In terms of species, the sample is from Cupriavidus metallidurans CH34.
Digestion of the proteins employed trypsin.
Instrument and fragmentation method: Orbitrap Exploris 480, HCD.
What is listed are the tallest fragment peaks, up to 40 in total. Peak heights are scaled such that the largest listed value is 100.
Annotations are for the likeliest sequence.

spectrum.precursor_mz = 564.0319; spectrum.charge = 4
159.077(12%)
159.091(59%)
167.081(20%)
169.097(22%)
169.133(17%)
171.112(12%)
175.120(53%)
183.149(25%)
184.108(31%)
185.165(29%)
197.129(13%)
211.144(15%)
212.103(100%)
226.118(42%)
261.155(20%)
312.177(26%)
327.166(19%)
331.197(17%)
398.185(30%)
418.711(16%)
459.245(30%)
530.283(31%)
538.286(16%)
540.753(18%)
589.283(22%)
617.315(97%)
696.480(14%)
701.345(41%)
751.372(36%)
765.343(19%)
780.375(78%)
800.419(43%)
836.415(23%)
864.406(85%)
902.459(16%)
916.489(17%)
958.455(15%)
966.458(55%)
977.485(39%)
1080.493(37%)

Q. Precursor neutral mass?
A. Multiplying (m/z − 1.00728) by 4 gives a neutral mass of 2252.098 Da.

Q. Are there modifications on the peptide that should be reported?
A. None to report.

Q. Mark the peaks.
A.
y1 +R: 175.12
y2 +H: 312.18
y3 +F: 459.25
y4 +A: 530.28
y5 +S: 617.32
y6 +Y: 780.38
y7 +W: 966.46
y8 +N: 1080.49
y8^2+: 540.75
y9^2+ +P: 589.28
b5: 538.29
b6 +Y: 701.35
b7 +Y: 864.41
b8 +I: 977.49
a2: 185.17
a7: 836.42
internal SA: 159.08
internal VP-28: 169.13
internal PN-28: 184.11
internal VP: 197.13
internal PN: 212.10
internal PNW: 398.19
immonium W: 159.09

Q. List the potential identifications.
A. VLMHGYYIVPNWYSAFHR (99%)

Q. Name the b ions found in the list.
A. b5, b6, b7 and b8.

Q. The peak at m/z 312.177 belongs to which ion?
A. At m/z 312.177: y2, corresponding to the last 2 residues (HR), charge 1+.

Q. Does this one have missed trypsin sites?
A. Count: 0.